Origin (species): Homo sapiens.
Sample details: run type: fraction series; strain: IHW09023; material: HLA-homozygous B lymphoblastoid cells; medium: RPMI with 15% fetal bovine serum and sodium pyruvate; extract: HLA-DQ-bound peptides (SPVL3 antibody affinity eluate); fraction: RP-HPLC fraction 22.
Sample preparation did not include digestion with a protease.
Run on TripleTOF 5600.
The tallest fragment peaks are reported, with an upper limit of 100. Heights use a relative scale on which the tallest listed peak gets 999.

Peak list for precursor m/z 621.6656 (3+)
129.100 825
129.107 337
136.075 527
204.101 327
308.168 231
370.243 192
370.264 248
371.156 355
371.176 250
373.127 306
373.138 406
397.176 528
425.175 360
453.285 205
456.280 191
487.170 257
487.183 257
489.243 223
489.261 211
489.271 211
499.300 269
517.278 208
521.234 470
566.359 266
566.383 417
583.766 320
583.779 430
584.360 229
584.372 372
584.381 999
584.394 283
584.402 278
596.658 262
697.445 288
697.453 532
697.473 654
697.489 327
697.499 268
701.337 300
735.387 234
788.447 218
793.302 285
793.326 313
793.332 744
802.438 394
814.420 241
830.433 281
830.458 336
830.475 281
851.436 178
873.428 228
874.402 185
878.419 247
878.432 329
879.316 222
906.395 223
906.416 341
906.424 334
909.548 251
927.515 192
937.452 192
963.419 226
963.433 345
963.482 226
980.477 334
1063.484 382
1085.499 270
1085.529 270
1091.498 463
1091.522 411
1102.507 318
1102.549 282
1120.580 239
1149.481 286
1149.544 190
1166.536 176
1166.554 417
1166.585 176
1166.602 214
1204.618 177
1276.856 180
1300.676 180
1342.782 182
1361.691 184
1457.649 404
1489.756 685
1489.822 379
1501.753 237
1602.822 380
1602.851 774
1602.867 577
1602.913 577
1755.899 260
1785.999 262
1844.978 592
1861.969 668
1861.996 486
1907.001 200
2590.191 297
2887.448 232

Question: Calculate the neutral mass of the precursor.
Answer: (m/z − 1.00728) × 3 = 1861.975 Da.

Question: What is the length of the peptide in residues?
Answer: 16 residues.

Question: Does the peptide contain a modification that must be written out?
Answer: Yes. Present: oxidation on M12.

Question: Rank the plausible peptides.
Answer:
  LKQTIIPDYRNM[Oxidation]IGQG (firm, 99%)

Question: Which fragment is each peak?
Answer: 204.101 -> y2, 521.234 -> y5, 1166.536 -> y10, 583.766 -> y10^2+, 370.243 -> b3, 584.381 -> b5, 697.453 -> b6, 909.548 -> b8, 1342.782 -> b11, 1489.756 -> b12, 1602.867 -> b13, 830.458 -> b14^2+, 937.452 -> y8-17, 1149.481 -> y10-17, 453.285 -> b4-18, 566.359 -> b5-18, 136.075 -> Imm-Y